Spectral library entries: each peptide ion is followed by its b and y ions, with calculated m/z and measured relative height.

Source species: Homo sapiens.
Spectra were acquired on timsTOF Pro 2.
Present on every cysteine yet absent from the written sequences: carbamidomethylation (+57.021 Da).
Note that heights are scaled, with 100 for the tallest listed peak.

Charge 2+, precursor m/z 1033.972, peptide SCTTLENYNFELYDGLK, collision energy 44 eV
m/z: 248.070 Int.: 53 "b(2)"
m/z: 317.218 Int.: 65 "y(3)"
m/z: 349.118 Int.: 65 "b(3)"
m/z: 432.245 Int.: 41 "y(4)"
m/z: 450.165 Int.: 70 "b(4)"
m/z: 563.249 Int.: 25 "b(5)"
m/z: 595.309 Int.: 52 "y(5)"
m/z: 692.292 Int.: 74 "b(6)"
m/z: 708.393 Int.: 72 "y(6)"
m/z: 806.335 Int.: 24 "b(7)"
m/z: 837.435 Int.: 60 "y(7)"
m/z: 969.398 Int.: 42 "b(8)"
m/z: 984.504 Int.: 75 "y(8)"
m/z: 1098.547 Int.: 100 "y(9)"
m/z: 1230.510 Int.: 24 "b(10)"
m/z: 1261.610 Int.: 62 "y(10)"
m/z: 1359.552 Int.: 13 "b(11)"
m/z: 1375.653 Int.: 59 "y(11)"
m/z: 1472.636 Int.: 13 "b(12)"
m/z: 1504.695 Int.: 76 "y(12)"
m/z: 1617.780 Int.: 22 "y(13)"

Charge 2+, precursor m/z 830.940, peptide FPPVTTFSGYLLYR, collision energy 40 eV
m/z: 245.128 Int.: 57 "b(2)"
m/z: 338.182 Int.: 48 "y(2)"
m/z: 342.181 Int.: 100 "b(3)"
m/z: 441.250 Int.: 46 "b(4)"
m/z: 451.266 Int.: 69 "y(3)"
m/z: 542.297 Int.: 45 "b(5)"
m/z: 564.350 Int.: 22 "y(4)"
m/z: 643.345 Int.: 80 "b(6)"
m/z: 727.414 Int.: 39 "y(5)"
m/z: 784.435 Int.: 28 "y(6)"
m/z: 790.413 Int.: 28 "b(7)"
m/z: 871.467 Int.: 13 "y(7)"
m/z: 934.467 Int.: 44 "b(9)"
m/z: 1018.536 Int.: 15 "y(8)"
m/z: 1097.530 Int.: 44 "b(10)"
m/z: 1119.583 Int.: 64 "y(9)"
m/z: 1220.631 Int.: 53 "y(10)"
m/z: 1319.699 Int.: 28 "y(11)"
m/z: 1323.698 Int.: 11 "b(12)"
m/z: 1416.752 Int.: 97 "y(12)"
m/z: 1513.805 Int.: 12 "y(13)"

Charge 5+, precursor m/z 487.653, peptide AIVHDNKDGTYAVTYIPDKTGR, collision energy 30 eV
m/z: 333.188 Int.: 81 "y(3)"
m/z: 337.185 Int.: 66 "y(6)^2+"
m/z: 421.256 Int.: 74 "b(4)"
m/z: 461.283 Int.: 100 "y(4)"
m/z: 475.259 Int.: 61 "y(8)^2+"
m/z: 576.310 Int.: 46 "y(5)"
m/z: 673.363 Int.: 59 "y(6)"
m/z: 786.447 Int.: 67 "y(7)"
m/z: 893.448 Int.: 36 "b(8)"
m/z: 1125.561 Int.: 16 "y(20)^2+"